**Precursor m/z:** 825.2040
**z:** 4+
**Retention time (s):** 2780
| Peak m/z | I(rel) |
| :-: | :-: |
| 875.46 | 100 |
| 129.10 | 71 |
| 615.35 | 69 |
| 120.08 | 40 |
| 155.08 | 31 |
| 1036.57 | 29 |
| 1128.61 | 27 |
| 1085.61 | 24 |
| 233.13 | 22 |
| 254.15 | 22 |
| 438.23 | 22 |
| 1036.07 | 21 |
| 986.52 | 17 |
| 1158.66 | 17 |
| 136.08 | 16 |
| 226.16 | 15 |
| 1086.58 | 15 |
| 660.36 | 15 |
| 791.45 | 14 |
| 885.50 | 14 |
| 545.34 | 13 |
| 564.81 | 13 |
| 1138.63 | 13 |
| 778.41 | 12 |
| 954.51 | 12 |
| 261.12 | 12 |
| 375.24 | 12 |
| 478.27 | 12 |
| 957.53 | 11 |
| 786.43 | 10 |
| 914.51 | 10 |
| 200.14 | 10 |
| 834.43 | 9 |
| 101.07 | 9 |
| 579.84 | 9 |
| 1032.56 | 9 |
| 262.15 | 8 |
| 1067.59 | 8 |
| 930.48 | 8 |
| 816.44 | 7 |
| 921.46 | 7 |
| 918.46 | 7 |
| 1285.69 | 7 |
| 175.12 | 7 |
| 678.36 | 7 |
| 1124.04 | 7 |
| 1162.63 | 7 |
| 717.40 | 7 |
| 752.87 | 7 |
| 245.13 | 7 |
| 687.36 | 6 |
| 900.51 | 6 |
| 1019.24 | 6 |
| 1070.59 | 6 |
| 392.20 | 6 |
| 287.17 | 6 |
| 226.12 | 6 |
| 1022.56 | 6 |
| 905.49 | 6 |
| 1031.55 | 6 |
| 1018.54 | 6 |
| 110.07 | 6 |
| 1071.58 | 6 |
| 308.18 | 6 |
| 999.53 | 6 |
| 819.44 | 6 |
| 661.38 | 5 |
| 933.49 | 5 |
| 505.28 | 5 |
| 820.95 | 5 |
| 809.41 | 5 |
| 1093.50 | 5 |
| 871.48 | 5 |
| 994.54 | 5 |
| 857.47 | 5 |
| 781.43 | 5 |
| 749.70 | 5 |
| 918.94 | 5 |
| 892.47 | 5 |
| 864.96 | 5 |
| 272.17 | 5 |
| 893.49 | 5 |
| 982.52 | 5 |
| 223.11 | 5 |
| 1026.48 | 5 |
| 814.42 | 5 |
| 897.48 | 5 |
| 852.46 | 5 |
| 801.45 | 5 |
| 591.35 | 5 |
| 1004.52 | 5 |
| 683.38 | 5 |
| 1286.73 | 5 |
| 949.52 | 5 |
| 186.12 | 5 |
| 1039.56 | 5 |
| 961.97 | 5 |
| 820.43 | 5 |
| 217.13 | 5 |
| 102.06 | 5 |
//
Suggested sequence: TGKPFFLYLAFPAPHGNLVVPGVPYPSGGGLK (very high)
Molecular formula: C161H237N37O38 | Monoisotopic mass: 3296.7750 Da | Intensity explained: 59% | Bond coverage: 16 of 31 | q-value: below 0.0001 | Source protein: Sulfatase (Amuc_0451, B2UNH7) | Protein's organism: Akkermansia muciniphila | Residues the ladder does not order: T1-K3, P4-F6, P12-L18, P26-G29, G30-K32
Annotation: [(875.46, "y9"), (129.10, "y1-H2O"), (615.35, "y7"), (120.08, "imm. F"), (155.08, "int PG"), (1128.61, "y12"), (1085.61, "b20++"), (233.13, "int PY-CO"), (254.15, "int VPG"), (438.23, "y9++"), (1036.07, "b19++"), (986.52, "b18++"), (136.08, "imm. Y"), (226.16, "int KP"), (791.45, "b7"), (564.81, "y12++"), (1138.63, "b10"), (778.41, "y8"), (954.51, "b8"), (261.12, "int PY"), (1067.59, "b9"), (1285.69, "b11"), (678.36, "b6"), (1162.63, "b22++"), (245.13, "int PF"), (392.20, "int PFF"), (287.17, "b3"), (1031.55, "y11"), (110.07, "imm. H"), (1071.58, "y22-H2O++"), (308.18, "y7++"), (505.28, "int PFFL"), (820.95, "precursor-NH3++++"), (994.54, "b29+++"), (781.43, "int PFFLYL"), (949.52, "y20-H2O++"), (186.12, "int GK"), (217.13, "int PF-CO")]

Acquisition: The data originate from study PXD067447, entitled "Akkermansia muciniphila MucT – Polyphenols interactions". The sample analysed here came from Akkermansia muciniphila ATCC BAA-835. Enzyme: trypsin. The peptide ions were fragmented by HCD; the mass spectrometer was Orbitrap Exploris 480.